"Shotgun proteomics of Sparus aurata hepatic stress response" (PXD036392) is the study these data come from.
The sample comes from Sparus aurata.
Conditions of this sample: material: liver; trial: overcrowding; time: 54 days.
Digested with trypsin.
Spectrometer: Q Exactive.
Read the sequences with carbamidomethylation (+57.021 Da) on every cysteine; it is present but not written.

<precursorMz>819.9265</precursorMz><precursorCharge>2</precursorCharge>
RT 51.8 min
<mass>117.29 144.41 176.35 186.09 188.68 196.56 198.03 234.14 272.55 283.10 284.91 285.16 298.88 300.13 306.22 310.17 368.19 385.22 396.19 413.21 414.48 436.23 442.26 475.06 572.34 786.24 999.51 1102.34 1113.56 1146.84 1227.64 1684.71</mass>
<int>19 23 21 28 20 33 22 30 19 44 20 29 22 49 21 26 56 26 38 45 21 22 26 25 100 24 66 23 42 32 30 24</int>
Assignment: QGNIINPSQDPQLSK
Confidence: 99%
Other possibilities: none
Modifications: none
Elemental formula: C69H115N21O25
Theoretical neutral mass: 1637.8373 Da
Mass error: +0.7 ppm
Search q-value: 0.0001
From protein: 2-oxoisovalerate dehydrogenase subunit alpha (BCKDHA, A0A671XLX9)
Protein positions: 86-100
Protein's organism: Sparus aurata
Measured neutral mass: 1637.838 Da
Fragment assignments: 234.14 = y2 | 572.34 = y5 | 999.51 = y9 | 1113.56 = y10 | 186.09 = b2 | 300.13 = b3 | 413.21 = b4 | 283.10 = b3-NH3 | 396.19 = b4-NH3 | 385.22 = a4 | 285.16 = internal GNI